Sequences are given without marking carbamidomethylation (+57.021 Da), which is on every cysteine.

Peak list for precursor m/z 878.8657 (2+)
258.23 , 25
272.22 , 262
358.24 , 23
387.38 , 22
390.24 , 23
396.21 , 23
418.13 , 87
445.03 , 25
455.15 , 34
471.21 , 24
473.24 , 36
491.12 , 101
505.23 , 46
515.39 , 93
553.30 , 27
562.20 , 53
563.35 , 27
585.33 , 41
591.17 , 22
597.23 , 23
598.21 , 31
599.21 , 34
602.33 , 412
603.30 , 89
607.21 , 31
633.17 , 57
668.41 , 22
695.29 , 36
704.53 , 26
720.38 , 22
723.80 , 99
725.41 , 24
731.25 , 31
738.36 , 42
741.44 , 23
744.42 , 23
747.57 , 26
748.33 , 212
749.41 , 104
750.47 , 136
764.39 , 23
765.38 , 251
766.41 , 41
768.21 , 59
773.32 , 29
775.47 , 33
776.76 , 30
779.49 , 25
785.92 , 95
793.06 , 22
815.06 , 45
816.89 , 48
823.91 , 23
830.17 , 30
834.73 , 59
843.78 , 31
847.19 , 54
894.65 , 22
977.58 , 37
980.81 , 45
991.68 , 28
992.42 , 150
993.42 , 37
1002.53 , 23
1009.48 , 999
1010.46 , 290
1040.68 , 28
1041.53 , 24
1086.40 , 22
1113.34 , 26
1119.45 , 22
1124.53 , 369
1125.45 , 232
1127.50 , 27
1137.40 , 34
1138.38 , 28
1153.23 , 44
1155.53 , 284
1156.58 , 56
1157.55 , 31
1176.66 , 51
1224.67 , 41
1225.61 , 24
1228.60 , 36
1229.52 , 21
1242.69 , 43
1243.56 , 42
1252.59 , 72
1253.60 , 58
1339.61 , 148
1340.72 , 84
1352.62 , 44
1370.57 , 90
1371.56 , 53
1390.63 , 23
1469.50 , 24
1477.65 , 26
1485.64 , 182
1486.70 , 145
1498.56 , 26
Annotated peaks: 272.22 is y2, 387.38 is y3, 515.39 is y4, 602.33 is y5, 765.38 is y6, 1009.48 is y8, 1124.53 is y9, 1252.59 is y10, 1339.61 is y11, 750.47 is y12 2+, 785.92 is y13 2+, 258.23 is b3, 418.13 is b4, 505.23 is b5, 633.17 is b6, 748.33 is b7, 992.42 is b9, 1155.53 is b10, 1370.57 is b12, 1485.64 is b13, 585.33 is y5-NH3, 731.25 is b7-NH3, 1137.40 is b10-H2O, 1352.62 is b12-H2O, 390.24 is a4, 1127.50 is a10, 603.30 is y5 13C, 749.41 is b7 13C, 766.41 is y6 13C, 993.42 is b9 13C, 1010.46 is y8 13C, 1125.45 is y9 13C, 1156.58 is b10 13C, 1253.60 is y10 13C, 1340.72 is y11 13C, 1371.56 is b12 13C, 1486.70 is b13 13C
ID: DAACSQDPFYSQDPR (high)
From protein: Calmin (CLMN, A0A8D1V7X1)
Location: 435-449
Residues whose order the peaks leave open: D1-A2, P8-F9, P14-R15

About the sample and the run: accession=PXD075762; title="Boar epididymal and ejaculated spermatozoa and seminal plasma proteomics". Sampled organism(s): Sus scrofa domesticus. Experimental condition: strain: Pietrain; material: ejaculated spermatozoa; health: mature fertile; fraction: gel band 3; extract: SDS extraction, SDS-PAGE in-gel tryptic digest. Proteolysis: trypsin. Spectra were recorded on LTQ Orbitrap Velos using CID fragmentation. Fragment m/z values are accurate only to about 0.5.